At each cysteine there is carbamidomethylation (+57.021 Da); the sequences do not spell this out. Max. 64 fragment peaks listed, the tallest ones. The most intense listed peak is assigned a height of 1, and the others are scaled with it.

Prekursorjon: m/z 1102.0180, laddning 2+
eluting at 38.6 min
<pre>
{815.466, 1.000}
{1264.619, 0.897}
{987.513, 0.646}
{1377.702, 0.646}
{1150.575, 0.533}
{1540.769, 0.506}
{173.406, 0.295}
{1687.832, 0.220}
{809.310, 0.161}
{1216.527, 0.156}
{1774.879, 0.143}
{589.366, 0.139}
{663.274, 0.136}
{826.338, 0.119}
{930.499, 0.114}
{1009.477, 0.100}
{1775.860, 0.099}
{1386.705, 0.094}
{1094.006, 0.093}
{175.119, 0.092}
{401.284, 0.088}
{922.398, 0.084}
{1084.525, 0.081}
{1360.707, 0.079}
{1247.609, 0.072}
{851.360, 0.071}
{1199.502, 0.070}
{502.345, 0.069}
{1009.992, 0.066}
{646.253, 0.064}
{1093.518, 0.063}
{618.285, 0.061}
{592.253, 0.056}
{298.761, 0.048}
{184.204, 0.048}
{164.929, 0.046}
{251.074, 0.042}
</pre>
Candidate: ANQDSFYLNYGDPESTLLR - 0.99
Elemental formula: C97H143N25O34
Precursor error: -0.7 ppm
Bond coverage: 13 of 18
Species: Ferrimicrobium acidiphilum
Neutral mass: 2202.021 Da
Order not shown by the fragments: A1-N2, Q3-D4, P13-E14, S15-T16
Ion assignments: y1 (175.119), y3 (401.284), y5 (589.366), y7 (815.466), y8 (930.499), y9 (987.513), y10 (1150.575), y11 (1264.619), y12 (1377.702), y13 (1540.769), y14 (1687.832), y15 (1774.879), y17²⁺ (1009.477), b6 (663.274), b7 (826.338), b10 (1216.527), b6-NH3 (646.253), b7-NH3 (809.310), b8-NH3 (922.398), b10-NH3 (1199.502), parent-NH3²⁺ (1093.518)

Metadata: The sample under study is from Ferrimicrobium acidiphilum DSM 19497. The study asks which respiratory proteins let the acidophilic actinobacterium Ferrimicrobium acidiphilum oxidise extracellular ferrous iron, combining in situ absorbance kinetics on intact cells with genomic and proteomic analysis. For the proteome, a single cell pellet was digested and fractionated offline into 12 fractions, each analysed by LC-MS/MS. The sample: strain: DSM 19497; material: cells. Enzyme used for proteolysis: trypsin. Acquisition: HCD on Orbitrap Fusion.